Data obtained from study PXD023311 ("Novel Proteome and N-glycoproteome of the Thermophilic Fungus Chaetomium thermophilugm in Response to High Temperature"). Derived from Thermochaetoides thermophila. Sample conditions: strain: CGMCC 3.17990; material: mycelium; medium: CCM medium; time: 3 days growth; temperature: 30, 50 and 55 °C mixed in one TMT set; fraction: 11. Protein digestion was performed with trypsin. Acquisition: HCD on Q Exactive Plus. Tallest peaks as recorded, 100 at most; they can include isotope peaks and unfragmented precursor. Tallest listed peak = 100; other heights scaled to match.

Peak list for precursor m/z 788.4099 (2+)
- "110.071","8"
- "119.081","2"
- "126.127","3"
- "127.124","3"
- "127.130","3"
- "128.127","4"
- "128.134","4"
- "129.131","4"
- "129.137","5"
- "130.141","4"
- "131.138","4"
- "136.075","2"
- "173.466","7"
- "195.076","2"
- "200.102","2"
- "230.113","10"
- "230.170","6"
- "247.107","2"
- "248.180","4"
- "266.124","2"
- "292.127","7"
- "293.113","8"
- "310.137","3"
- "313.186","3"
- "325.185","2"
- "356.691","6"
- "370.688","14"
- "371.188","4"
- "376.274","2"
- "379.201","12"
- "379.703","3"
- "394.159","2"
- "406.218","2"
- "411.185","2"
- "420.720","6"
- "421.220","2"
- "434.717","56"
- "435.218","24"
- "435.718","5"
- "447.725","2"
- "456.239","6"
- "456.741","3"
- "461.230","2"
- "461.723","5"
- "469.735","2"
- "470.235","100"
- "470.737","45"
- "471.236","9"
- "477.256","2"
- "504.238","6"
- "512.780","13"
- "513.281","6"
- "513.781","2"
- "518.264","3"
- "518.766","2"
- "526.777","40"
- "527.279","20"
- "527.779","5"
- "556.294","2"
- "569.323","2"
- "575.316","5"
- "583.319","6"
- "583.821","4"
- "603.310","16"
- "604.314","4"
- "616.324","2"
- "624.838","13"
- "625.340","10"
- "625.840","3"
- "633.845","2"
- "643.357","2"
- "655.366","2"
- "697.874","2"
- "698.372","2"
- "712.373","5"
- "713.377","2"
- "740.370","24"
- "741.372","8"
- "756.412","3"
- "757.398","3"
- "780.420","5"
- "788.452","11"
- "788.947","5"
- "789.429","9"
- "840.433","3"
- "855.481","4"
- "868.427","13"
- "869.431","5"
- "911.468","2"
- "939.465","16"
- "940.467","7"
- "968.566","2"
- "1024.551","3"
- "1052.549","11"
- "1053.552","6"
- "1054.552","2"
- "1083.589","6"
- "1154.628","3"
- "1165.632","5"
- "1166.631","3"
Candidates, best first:
- (tmt)-NC(cam)VHQALLTQY (99%)
Mods: a TMT 6/10/11-plex tag on the N-terminus and carbamidomethylation on C2; Formula: C66[13C]4H111N18[15N]O20S; Calculated monoisotopic mass: 1574.8078 Da; Matched intensity: 78%; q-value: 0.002; Protein's organism: Chaetomium thermophilum; Specificity: one end was not made by the enzyme
What each peak is: imm. H = 110.071, tag reporter = 126.127, tag reporter = 127.124, tag reporter = 127.130, tag reporter = 128.127, tag reporter = 128.134, tag reporter = 129.131, tag reporter = 129.137, tag reporter = 130.141, tag reporter = 131.138, imm. Y = 136.075, QA internal = 200.102, TQ internal = 230.113, whole tag = 230.170, HQ internal = 266.124, y2-H2O+ = 292.127, y2-NH3+ = 293.113, y2+ = 310.137, QAL internal = 313.186, y3-NH3+ = 394.159, y3+ = 411.185, b5++ = 434.717, b5++ isotope = 435.218, b5++ 2nd isotope = 435.718, b6-H2O++ = 461.230, b6-NH3++ = 461.723, b6++ = 470.235, b6++ isotope = 470.737, b6++ 2nd isotope = 471.236, b2+ = 504.238, b7-NH3++ = 518.264, b7-NH3++ isotope = 518.766, b7++ = 526.777, b7++ isotope = 527.279, b7++ 2nd isotope = 527.779, a3+ = 575.316, b8++ = 583.319, b8++ isotope = 583.821, b3+ = 603.310, b3+ isotope = 604.314, b9-H2O++ = 624.838, b9-H2O++ isotope = 625.340, b9-H2O++ 2nd isotope = 625.840, b9++ = 633.845, b10++ = 697.874, b10++ isotope = 698.372, a4+ = 712.373, a4+ isotope = 713.377, b4+ = 740.370, b4+ isotope = 741.372, a5+ = 840.433, b5+ = 868.427, b5+ isotope = 869.431, a6+ = 911.468, b6+ = 939.465, b6+ isotope = 940.467, a7+ = 1024.551, b7+ = 1052.549, b7+ isotope = 1053.552, b7+ 2nd isotope = 1054.552, b8+ = 1165.632, b8+ isotope = 1166.631